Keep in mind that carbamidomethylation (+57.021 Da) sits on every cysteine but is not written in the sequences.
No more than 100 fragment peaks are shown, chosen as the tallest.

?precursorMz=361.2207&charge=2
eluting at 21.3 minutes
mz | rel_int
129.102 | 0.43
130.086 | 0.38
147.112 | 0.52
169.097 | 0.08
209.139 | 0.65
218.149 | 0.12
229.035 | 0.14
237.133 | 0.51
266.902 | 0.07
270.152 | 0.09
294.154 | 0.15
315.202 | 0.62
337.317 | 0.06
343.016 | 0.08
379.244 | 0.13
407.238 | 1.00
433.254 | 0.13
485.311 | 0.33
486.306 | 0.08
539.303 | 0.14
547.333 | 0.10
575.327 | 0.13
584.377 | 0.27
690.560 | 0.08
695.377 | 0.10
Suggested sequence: HVGLPAK (99%)
Modifications: none
Elemental formula: C33H56N10O8
Monoisotopic mass: 720.4283 Da
Cleavage: one end was not made by the enzyme
Order taken from the database: none
Matched peaks: 129.10 (y1-H2O); 130.09 (y1-NH3); 147.11 (y1); 169.10 (int(PA)); 209.14 (a2); 218.15 (y2); 237.13 (b2); 294.15 (b3); 315.20 (y3); 379.24 (a4); 407.24 (b4); 485.31 (y5); 547.33 (a6); 575.33 (b6); 584.38 (y6)

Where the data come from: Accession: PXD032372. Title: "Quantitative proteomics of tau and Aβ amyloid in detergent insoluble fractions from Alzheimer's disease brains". Sample source (organism): Homo sapiens. Sample conditions: material: frontal cortex; clinical group: Alzheimer's disease. Digested with trypsin. The fragmentation method was HCD, and the measurements were made on Orbitrap Eclipse.